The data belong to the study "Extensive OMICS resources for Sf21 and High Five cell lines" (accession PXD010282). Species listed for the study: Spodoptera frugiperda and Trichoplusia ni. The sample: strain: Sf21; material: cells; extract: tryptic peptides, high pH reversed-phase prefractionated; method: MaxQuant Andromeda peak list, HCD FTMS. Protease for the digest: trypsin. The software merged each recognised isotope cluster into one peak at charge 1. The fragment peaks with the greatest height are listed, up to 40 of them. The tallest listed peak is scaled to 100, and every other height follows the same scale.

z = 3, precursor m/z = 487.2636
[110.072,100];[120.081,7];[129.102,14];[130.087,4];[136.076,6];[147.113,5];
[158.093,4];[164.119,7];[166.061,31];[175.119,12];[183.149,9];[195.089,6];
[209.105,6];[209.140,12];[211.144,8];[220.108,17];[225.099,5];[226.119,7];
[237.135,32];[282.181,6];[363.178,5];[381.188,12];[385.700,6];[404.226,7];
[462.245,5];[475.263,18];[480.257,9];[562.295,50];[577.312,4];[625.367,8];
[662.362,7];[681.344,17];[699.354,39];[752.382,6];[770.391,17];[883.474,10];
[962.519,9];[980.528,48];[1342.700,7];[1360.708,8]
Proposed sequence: VHGSVPLAHSAATGR
Confidence: almost certain, 99%
Molecular formula: C62H102N22O19 | Precursor error: -0.1 ppm | Explained intensity: 81% | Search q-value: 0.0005 | Observed mass: 1458.769 Da
Peak assignments: imm(H) = 110.07 | y6+ = 562.30 | y10+ = 980.53 | y7+ = 699.35 | b2+ = 237.14 | y5+ = 475.26 | y7-H2O+ = 681.34 | y8+ = 770.39 | a2+ = 209.14 | y1+ = 175.12 | b4+ = 381.19 | y9+ = 883.47 | internal PL-CO = 183.15 | y10-H2O+ = 962.52 | b5+ = 480.26 | internal PL = 211.14 | y14+ = 1360.71 | y14-H2O+ = 1342.70 | y4+ = 404.23 | internal HG = 195.09 | internal PLA = 282.18 | internal AH = 209.11 | y8++ = 385.70 | y8-H2O+ = 752.38 | b5-H2O+ = 462.25 | b4-H2O+ = 363.18 | internal HS = 225.10 | y1-NH3+ = 158.09 | b6+ = 577.31